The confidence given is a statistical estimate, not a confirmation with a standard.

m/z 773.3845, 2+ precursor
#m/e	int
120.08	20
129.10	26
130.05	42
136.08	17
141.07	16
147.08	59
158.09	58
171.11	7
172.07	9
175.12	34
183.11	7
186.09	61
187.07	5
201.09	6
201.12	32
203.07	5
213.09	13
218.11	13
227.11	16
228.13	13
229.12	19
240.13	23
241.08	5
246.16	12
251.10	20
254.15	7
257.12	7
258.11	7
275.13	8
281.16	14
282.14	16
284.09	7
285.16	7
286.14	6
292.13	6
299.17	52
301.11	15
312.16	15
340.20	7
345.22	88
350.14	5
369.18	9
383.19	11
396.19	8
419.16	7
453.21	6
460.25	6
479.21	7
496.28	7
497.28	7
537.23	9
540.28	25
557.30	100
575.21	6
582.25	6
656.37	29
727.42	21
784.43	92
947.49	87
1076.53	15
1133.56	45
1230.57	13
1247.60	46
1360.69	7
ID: NALNGEYGAVPDVAR [0.99]
Theoretical neutral mass: 1544.7583 Da
Error: -2.5 ppm
Fragment ions: 175.12 y1 | 246.16 y2 | 345.22 y3 | 460.25 y4 | 557.30 y5 | 656.37 y6 | 727.42 y7 | 784.43 y8 | 947.49 y9 | 1076.53 y10 | 1133.56 y11 | 1247.60 y12 | 1360.69 y13 | 186.09 b2 | 299.17 b3 | 540.28 y5-17 | 1230.57 y12-17 | 281.16 b3-18 | 282.14 b3-17 | 396.19 b4-17 | 453.21 b5-17 | 582.25 b6-17 | 158.09 a2 | 171.11 internal-AV | 172.07 internal-NG | 187.07 internal-GE | 213.09 internal-PD | 228.13 internal-LN | 285.16 internal-LNG | 286.14 internal-DVA | 292.13 internal-YGA | 301.11 internal-NGE | 312.16 internal-VPD | 350.14 internal-GEY | 383.19 internal-AVPD | 136.08 imm Y

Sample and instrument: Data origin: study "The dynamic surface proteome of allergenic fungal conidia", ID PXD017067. Sample conditions: organism: Alternaria alternata; material: resting conidia. The peptides come from proteins digested with trypsin. What were the spectra measured on? Q Exactive.